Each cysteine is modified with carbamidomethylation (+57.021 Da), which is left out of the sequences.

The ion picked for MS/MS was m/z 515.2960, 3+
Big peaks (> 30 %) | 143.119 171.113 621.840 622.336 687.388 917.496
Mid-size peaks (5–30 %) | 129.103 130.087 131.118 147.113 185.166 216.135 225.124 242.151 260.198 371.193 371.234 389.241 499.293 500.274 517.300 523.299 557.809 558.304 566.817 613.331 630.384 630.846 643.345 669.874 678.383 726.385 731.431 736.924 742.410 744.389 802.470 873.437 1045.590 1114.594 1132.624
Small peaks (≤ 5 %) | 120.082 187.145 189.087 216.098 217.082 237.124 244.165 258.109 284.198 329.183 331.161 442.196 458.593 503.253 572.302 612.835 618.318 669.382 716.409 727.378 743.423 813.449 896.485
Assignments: y1-H2O at 129.10; y1-NH3 at 130.09; a2 at 143.12; y1 at 147.11; b2 at 171.11; int. QS at 216.10; int. SK at 216.14; int. IQ at 242.15; int. QE at 258.11; y2 at 260.20; b3 at 284.20; int. IQS at 329.18; int. SKD at 331.16; int. IQE at 371.19; y3-H2O at 371.23; y3 at 389.24; y12³⁺ at 458.59; b5 at 499.29; y4-NH3 at 500.27; y4 at 517.30; y9²⁺ at 523.30; y10-H2O²⁺ at 557.81; y10-NH3²⁺ at 558.30; y10²⁺ at 566.82; y11-H2O²⁺ at 621.84; y11-NH3²⁺ at 622.34; y5 at 630.38; y11²⁺ at 630.85; y12-H2O²⁺ at 678.38; y12²⁺ at 687.39; y6 at 731.43; y13²⁺ at 736.92; b7 at 742.41; y7 at 802.47; b8 at 813.45; b9-H2O at 896.49; y8 at 917.50; y9 at 1045.59; y10 at 1132.62
Candidate: AVIQSKDATIQELK (confidence 99%)
Bond coverage: 13 of 13
Protein match: Tuftelin (TUFT1, Q9NNX1)
Organism: Homo sapiens
Order not shown by the fragments: none

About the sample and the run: The sample material stems from Homo sapiens. Digested with trypsin. Spectra were acquired by HCD fragmentation.